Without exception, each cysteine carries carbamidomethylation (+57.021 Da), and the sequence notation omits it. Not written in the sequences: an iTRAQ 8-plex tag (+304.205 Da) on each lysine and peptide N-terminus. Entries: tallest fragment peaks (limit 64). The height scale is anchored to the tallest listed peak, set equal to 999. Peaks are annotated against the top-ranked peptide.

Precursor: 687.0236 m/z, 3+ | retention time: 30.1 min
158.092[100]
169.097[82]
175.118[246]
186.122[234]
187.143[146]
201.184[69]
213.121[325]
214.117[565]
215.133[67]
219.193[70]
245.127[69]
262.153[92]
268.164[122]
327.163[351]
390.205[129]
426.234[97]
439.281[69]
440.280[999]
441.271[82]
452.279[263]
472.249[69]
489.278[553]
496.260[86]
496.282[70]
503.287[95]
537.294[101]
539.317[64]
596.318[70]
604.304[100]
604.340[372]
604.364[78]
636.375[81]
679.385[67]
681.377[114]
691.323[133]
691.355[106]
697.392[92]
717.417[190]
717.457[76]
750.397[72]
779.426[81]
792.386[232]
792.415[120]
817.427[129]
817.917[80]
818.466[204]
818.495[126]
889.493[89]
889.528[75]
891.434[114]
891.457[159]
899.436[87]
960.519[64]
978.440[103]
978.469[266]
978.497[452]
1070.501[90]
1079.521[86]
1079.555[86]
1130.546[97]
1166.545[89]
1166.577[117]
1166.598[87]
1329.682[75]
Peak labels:
175.118  y1 +R
390.205  y4 +SGA
503.287  y5 +I
604.340  y6 +T
717.417  y7 +L
818.466  y8 +T
889.493  y9 +A
452.279  b1 +F
539.317  b2 +S
596.318  b3 +G
697.392  b4 +T
158.092  y1-NH3
679.385  b4-H2O
Putative peptide: FSGTNSGNTATLTISGAR
Probability correct: 99%
Next best: none in contention
PTMs: only the fixed ones
Formula: C79[13C]7H143N26[15N]O31
Calculated monoisotopic mass: 2058.0649 Da
Bond coverage: 11 of 17
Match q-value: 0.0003
Neutral mass: 2058.049 Da
Residues the ladder does not order: N5-T9, S15-A17

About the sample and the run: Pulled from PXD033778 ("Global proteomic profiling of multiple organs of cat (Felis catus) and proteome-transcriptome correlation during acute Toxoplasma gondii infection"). Species: Felis catus. Sample details: time: 7 days post-infection. The enzyme used for digestion was trypsin. Recorded on TripleTOF 5600.